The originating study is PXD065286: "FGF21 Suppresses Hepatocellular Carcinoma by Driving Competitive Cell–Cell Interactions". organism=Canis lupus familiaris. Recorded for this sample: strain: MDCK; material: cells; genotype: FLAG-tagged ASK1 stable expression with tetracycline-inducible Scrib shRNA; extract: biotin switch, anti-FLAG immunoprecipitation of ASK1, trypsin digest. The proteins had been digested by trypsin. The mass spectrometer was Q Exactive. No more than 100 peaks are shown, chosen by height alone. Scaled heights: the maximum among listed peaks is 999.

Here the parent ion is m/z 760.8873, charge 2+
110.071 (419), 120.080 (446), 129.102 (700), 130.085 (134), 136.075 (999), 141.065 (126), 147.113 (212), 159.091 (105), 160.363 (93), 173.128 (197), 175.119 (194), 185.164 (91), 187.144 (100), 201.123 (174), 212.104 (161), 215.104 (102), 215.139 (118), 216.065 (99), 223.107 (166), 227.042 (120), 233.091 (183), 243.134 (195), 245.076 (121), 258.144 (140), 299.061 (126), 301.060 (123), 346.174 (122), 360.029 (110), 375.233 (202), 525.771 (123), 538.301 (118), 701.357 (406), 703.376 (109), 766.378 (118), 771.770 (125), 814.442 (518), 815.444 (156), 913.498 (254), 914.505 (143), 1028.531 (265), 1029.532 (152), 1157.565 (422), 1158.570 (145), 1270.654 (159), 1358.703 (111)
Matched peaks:
* 136.075 = imm Y
* 173.128 = internal SL-CO
* 175.119 = y1
* 201.123 = internal SL
* 215.139 = internal LE-CO
* 223.107 = a2
* 233.091 = b2-H2O
* 243.134 = internal LE
* 245.076 = internal ED
* 346.174 = b3-H2O
* 375.233 = y3
* 538.301 = y4
* 701.357 = y5
* 814.442 = y6
* 815.444 = y6 isotope
* 913.498 = y7
* 914.505 = y7 isotope
* 1028.531 = y8
* 1029.532 = y8 isotope
* 1157.565 = y9
* 1158.570 = y9 isotope
* 1270.654 = y10
Sequence: YSLEDVLYYVTR [very high]
Modified residues: none
Mass error: +2.8 ppm
Bonds covered: 9 of 11
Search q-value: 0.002
From protein: mitogen-activated protein kinase kinase kinase (MAP3K5, A0A8C0RVK6)
Residues whose order the peaks leave open: Y1-S2, V10-T11